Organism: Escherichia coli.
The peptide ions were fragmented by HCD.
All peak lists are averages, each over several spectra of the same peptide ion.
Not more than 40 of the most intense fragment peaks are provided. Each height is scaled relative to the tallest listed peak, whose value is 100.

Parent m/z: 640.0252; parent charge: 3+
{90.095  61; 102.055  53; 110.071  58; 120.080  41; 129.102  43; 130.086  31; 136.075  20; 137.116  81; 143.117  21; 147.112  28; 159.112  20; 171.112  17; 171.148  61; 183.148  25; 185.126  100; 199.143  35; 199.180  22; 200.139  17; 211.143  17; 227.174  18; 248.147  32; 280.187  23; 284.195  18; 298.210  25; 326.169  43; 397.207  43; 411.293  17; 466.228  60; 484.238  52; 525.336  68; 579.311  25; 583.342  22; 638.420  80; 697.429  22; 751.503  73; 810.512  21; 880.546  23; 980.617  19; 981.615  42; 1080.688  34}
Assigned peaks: y1 = 185.126; y2 = 298.210; y3 = 411.293; y4 = 525.336; y5 = 638.420; y6 = 751.503; y7 = 880.546; b2-H2O = 248.147; a1 = 102.055
Peptide call: EK(+8.01)SVEELNTELLNLLR(+10.01) - 99%
Modifications: a heavy SILAC label on K2 and a heavy SILAC label on R16
Share of listed intensity explained: 31%
Bonds covered: 7 of 15
Protein match: Large ribosomal subunit protein uL29 (rpmC, P0A7M6)
Residues: 8-23
Order taken from the database: E1-T9